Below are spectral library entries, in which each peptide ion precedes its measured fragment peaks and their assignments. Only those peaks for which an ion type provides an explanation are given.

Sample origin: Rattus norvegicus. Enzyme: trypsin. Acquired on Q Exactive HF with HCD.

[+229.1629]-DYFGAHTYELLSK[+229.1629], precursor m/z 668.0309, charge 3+
peak 110.072 100 immonium H
peak 463.308 92 y2
peak 783.387 76 b5
peak 576.392 67 y3
peak 376.277 53 y1
peak 689.477 45 y4
peak 657.305 43 b9++
peak 511.250 40 b7++
peak 818.520 32 y5
peak 981.583 30 y6
peak 230.171 30 tag ion
peak 502.248 29 b7-H2O++
peak 460.729 26 b6++
peak 713.840 21 b10++
peak 136.076 20 immonium Y
peak 712.347 15 b4
peak 120.081 14 immonium F
peak 755.391 13 a5
peak 648.299 13 b9-H2O++
peak 583.777 12 b8-H2O++
peak 662.025 11 precursor-H2O+++
peak 920.448 10 b6
peak 704.842 9 b10-H2O++
peak 237.124 9 int(TY-CO)
peak 239.115 8 int(HT)
peak 293.114 7 int(YE)
peak 800.503 6 y5-H2O
peak 102.056 6 immonium E
peak 265.120 5 int(TY)
How sure: 99%